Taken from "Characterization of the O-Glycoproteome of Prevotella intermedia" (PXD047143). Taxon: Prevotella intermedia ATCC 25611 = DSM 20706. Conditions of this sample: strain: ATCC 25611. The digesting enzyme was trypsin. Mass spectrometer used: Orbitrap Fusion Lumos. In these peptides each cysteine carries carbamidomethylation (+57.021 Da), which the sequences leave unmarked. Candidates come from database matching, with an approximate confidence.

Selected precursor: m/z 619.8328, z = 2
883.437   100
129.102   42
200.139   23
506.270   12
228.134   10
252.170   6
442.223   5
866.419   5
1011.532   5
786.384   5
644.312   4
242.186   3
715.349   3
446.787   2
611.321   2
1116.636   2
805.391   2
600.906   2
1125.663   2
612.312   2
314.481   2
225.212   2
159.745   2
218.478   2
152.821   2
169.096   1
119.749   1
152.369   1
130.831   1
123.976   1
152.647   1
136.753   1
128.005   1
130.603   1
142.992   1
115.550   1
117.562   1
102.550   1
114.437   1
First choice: NLKPAAGSTHSR 90%
Modified residues: none
Calculated monoisotopic mass: 1237.6527 Da
Error: -1.4 ppm
Share of listed intensity explained: 67%
Cleavages seen: 5 of 11
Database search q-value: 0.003
Protein: Large ribosomal subunit protein uL15 (rplO, A0A2M8M884)
Residues: 5-16
Organism: Prevotella intermedia
Precursor neutral mass: 1237.651 Da
Specificity: one end was not made by the enzyme
Interpreted peaks:
- y6, 644.31
- y7, 715.35
- y8, 786.38
- y9, 883.44
- y9++, 442.22
- y10, 1011.53
- y10++, 506.27
- b2, 228.13
- a2, 200.14
- parent-NH3++, 611.32
- int. PA, 169.10
- int. LK, 242.19